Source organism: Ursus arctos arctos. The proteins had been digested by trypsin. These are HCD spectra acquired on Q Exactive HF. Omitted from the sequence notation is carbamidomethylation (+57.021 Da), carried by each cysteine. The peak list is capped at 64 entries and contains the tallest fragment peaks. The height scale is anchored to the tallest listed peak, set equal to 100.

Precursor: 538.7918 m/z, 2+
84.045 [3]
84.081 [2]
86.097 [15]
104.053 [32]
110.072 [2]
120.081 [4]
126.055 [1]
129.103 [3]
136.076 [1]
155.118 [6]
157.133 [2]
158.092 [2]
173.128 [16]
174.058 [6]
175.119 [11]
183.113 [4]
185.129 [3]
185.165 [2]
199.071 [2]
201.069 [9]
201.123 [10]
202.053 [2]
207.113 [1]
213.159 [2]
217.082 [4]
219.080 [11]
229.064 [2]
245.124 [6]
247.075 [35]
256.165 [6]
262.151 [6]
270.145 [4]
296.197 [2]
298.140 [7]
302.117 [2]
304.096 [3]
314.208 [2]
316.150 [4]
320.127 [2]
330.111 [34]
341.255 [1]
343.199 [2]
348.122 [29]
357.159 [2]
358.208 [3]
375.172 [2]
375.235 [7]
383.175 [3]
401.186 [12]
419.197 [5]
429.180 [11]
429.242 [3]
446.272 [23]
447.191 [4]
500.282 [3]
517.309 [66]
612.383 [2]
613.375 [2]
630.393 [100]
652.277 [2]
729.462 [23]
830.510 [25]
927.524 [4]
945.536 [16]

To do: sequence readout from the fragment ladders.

The precursor has m/z 538.7918 and charge 2+, which gives a neutral mass of 1075.569 Da.

y series, read from the C-terminus, starting from water plus a proton (19.018):
y1 175.119: +156.101 = R
y2 262.151: +87.032 = S
y3 375.235: +113.084 = L/I
y4 446.272: +71.037 = A
y5 517.309: +71.037 = A
y6 630.393: +113.084 = L/I
y7 729.462: +99.069 = V
y8 830.510: +101.048 = T
y9 945.536: +115.026 = D
Final y -> MH+: 131.04 = M

Take a proton (1.007) as the start and read the b series from the N-terminus:
b2 247.075: +246.068 = a mass that would fit D + M
b3 348.122: +101.047 = T
b4 447.191: +99.069 = V

Result: MDTVIAALSR, 1075.570 Da (calculated). Caveat: nothing in these steps tells L from I.

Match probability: 99%
Explained peaks:
ion	m/z
y(1)	175.12
y(2)	262.15
y(3)	375.24
y(4)	446.27
y(5)	517.31
y(6)	630.39
y(7)	729.46
y(8)	830.51
y(9)	945.54
b(2)	247.08
b(3)	348.12
b(4)	447.19
y(1)-17	158.09
y(2)-17	245.12
y(3)-17	358.21
y(4)-17	429.24
y(5)-17	500.28
y(6)-18	612.38
y(9)-18	927.52
b(2)-18	229.06
b(3)-18	330.11
b(4)-18	429.18
a(2)	219.08
a(3)	320.13
a(4)	419.20
internal IA-28	157.13
internal TV-28	173.13
internal TV-18	183.11
internal IA	185.13
internal VI-28	185.17
internal DT-18	199.07
internal TV	201.12
internal VI	213.16
internal DT	217.08
internal IAA	256.17
internal TVI-18	296.20
internal DTV-18	298.14
internal TVI	314.21
internal DTV	316.15
internal AALS	343.20
imm. L/I	86.10
imm. M	104.05